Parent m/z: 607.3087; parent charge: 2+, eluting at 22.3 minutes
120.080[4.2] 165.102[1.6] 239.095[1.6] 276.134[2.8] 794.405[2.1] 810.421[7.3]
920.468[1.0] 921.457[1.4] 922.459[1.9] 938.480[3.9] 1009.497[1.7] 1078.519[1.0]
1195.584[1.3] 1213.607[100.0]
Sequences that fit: {"FQQPRHQSSV": "confident, 99%"}
PTMs: none | Chemical formula: C52H80N18O16 | Intensity explained: 97% | Bonds covered: 5 of 9 | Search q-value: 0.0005 | From protein: Coiled-coil domain-containing protein 126 (CCDC126, Q96EE4) | Location: 34-43 | Observed mass: 1212.603 Da | Residues the ladder does not order: F1-Q2, P4-H6, S9-V10
Peak identities:
120.080[4.2] [immonium F] 165.102[1.6] [unknown] 239.095[1.6] [unknown] 276.134[2.8] [b2] 794.405[2.1] [b6] 810.421[7.3] [y7]
920.468[1.0] [y8-H2O] 921.457[1.4] [y8-NH3] 922.459[1.9] [b7] 938.480[3.9] [y8] 1009.497[1.7] [b8] 1078.519[1.0] [b9-H2O]
1195.584[1.3] [unknown] 1213.607[100.0] [precursor]

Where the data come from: Sample: Homo sapiens. Sample conditions: run type: fraction series; strain: SK-N-MC expressing HLA-A*02:01; material: cells; health: Ewing sarcoma; treatment: untreated; extract: HLA class I peptides (bb7.2 immunoprecipitation); fraction: 9. Proteolytic digestion was not part of the sample preparation. The instrument in this experiment was Orbitrap Fusion.